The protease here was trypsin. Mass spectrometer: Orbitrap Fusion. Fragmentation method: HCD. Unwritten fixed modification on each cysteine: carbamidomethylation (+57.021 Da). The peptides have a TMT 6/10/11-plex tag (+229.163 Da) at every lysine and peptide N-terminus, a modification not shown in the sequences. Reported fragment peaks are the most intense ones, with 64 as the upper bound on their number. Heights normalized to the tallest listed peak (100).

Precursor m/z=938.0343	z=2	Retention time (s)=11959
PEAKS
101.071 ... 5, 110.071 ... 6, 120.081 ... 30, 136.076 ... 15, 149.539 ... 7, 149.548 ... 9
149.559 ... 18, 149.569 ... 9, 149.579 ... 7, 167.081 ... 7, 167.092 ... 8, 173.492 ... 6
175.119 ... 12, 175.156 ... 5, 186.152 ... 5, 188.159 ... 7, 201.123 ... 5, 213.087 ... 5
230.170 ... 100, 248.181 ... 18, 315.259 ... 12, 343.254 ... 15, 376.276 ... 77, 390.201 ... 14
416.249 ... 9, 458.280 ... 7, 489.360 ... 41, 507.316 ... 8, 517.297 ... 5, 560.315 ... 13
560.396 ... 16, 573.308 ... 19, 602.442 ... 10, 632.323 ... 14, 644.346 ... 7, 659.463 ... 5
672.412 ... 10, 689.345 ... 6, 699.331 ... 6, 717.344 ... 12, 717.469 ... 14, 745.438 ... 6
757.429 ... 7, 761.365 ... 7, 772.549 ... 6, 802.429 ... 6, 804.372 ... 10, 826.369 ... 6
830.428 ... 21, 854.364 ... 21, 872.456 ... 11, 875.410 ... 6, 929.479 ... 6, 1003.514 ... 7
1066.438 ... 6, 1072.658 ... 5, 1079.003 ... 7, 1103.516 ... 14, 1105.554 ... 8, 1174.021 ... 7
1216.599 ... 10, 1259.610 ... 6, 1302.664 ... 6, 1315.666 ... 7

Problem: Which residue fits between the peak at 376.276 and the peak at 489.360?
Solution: Spacing 113.084 -> leucine or isoleucine (L/I), residue mass 113.084.

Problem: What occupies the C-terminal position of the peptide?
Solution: K, that is, lysine.

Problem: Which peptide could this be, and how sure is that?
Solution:
- WTDENIDLVALK [99%]

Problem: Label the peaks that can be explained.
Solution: tag ion = 230.170, y1 = 376.276, b1 = 416.249, y2 = 489.360, b2 = 517.297, y3 = 560.396, b3 = 632.323, y4 = 659.463, b4 = 761.365, y5 = 772.549, b5 = 875.410, b7 = 1103.516, b8 = 1216.599, b9 = 1315.666

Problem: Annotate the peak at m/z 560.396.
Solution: The ion y3 accounts for m/z 560.396: the last 3 residues (ALK), charge 1+.

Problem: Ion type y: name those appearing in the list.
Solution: y1, y2, y3, y4 and y5.

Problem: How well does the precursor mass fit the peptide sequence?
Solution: Using the theoretical m/z of 938.0350, one obtains an error of -0.8 ppm.

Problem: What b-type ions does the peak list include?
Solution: b1, b2, b3, b4, b5, b7, b8 and b9.